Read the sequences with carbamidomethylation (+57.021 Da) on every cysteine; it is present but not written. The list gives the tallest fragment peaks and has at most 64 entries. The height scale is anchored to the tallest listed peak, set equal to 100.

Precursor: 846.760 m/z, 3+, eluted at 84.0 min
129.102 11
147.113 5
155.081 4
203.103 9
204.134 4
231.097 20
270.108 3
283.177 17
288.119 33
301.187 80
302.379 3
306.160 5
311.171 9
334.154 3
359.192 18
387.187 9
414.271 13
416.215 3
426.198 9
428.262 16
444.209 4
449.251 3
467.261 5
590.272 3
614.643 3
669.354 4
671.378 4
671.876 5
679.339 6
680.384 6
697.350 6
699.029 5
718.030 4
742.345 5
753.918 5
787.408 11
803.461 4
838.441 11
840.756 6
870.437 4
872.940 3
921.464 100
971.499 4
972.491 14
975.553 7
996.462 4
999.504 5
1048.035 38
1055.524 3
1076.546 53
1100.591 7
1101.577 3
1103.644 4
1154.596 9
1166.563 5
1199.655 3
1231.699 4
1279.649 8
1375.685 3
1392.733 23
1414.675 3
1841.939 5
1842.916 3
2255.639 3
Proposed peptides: {"TEGVGPGVPGEVEMVKGQPFDVGPR": "99%"}
PTMs: none
Intensity explained: 58%
Bonds covered: 12 of 24
From protein: Mitogen-activated protein kinase 3 (MAPK3, P27361)
Measured neutral mass: 2537.258 Da
Stretches of unproven order: T1-E2, G7-V8, G10-M14, G17-Q18, P19-D21, V22-R25
Matched peaks: 155.08 (internal GP) | 203.10 (a2) | 231.10 (b2) | 270.11 (b3-H2O) | 288.12 (b3) | 311.17 (internal GVGP) | 359.19 (a4) | 387.19 (b4) | 416.22 (a5) | 426.20 (b5-H2O) | 428.26 (y4) | 444.21 (b5) | 669.35 (a8) | 679.34 (b8-H2O) | 697.35 (b8) | 787.41 (y7) | 840.76 (precursor-H2O 3+) | 872.94 (y16 2+) | 921.46 (y17 2+) | 972.49 (y9) | 999.50 (y19 2+) | 1048.04 (y20 2+) | 1076.55 (y21 2+) | 1100.59 (y10) | 1154.60 (y23 2+) | 1199.66 (y11)
Looks chimeric with: WFQQKYDGIILPGK, charge 2, m/z 846.96; its peaks: 147.11 (y1) | 204.13 (y2) | 301.19 (y3) | 334.15 (b2) | 414.27 (y4) | 590.27 (b4) | 975.55 (y9) | 996.46 (b7) | 1103.64 (y10) | 1166.56 (b9) | 1231.70 (y11) | 1279.65 (b10) | 1392.73 (b11)

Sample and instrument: Species sampled: Homo sapiens. Recorded for this sample: material: cultured breast cancer cells. Enzyme used for proteolysis: trypsin. Fragmentation was carried out by HCD.